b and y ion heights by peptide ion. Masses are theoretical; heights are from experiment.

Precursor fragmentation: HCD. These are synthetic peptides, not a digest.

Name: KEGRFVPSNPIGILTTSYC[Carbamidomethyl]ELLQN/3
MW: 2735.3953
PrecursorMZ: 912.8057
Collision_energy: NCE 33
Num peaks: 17
133.061 47 y1
261.119 70 y2
508.270 43 b9 2+
556.796 47 b10 2+
613.338 20 b11 2+
641.849 73 b12 2+
698.391 100 b13 2+
717.404 60 b6
754.933 57 b14 2+
805.457 33 b15 2+
855.981 27 b16 2+
899.497 30 b17 2+
981.028 23 b18 2+
1015.532 87 b9
1061.043 17 b19 2+
1125.565 97 b20 2+
1182.107 30 b21 2+

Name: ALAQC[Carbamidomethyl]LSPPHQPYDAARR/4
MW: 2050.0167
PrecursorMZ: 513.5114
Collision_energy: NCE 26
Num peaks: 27
175.119 4 y1
185.128 62 b2
237.151 13 y4 2+
256.166 14 b3
371.856 3 y9 3+
384.224 5 b4
404.207 6 y10 3+
424.722 12 y7 2+
436.558 88 y11 3+
465.569 38 y12 3+
473.294 5 y4
488.752 5 y8 2+
503.264 10 y13 3+
544.255 4 b5
556.607 77 y14 3+
557.281 43 y9 2+
599.293 19 y15 3+
605.807 30 y10 2+
622.972 61 y16 3+
654.334 100 y11 2+
657.339 2 b6
660.667 1 y17 3+
697.850 98 y12 2+
744.371 2 b7
754.392 38 y13 2+
825.391 1 b15 2+
834.407 72 y14 2+

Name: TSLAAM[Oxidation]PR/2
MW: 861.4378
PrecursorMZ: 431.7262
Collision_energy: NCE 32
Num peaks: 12
175.119 4 y1
189.087 36 b2
272.172 15 y2
281.144 1 y5 2+
302.171 5 b3
337.686 3 y6 2+
373.208 1 b4
419.207 10 y3
490.244 57 y4
561.281 100 y5
674.365 38 y6
761.397 8 y7

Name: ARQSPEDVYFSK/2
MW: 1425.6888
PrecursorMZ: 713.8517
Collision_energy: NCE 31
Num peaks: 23
147.113 27 y1
228.146 6 b2
234.145 69 y2
356.204 3 b3
381.213 46 y3
392.683 18 b7 2+
442.217 22 b8 2+
443.236 8 b4
523.749 10 b9 2+
544.277 24 y4
597.283 3 b10 2+
640.799 2 b11 2+
643.345 24 y5
669.331 9 b6
758.372 4 y6
784.358 100 b7
883.427 74 b8
984.467 9 y8
1046.490 76 b9
1071.499 5 y9
1193.559 38 b10
1199.558 1 y10
1280.591 14 b11

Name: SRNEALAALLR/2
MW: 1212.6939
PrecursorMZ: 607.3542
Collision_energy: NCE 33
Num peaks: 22
175.119 100 y1
244.140 17 b2
288.203 8 y2
358.183 4 b3
371.696 10 b7 2+
401.287 7 y3
407.214 11 b8 2+
463.756 6 b9 2+
472.324 12 y4
487.226 27 b4
543.361 36 y5
558.263 7 b5
563.838 8 y10 2+
656.445 30 y6
671.347 13 b6
727.482 66 y7
742.384 20 b7
813.421 58 b8
856.525 23 y8
926.505 60 b9
970.568 69 y9
1039.589 45 b10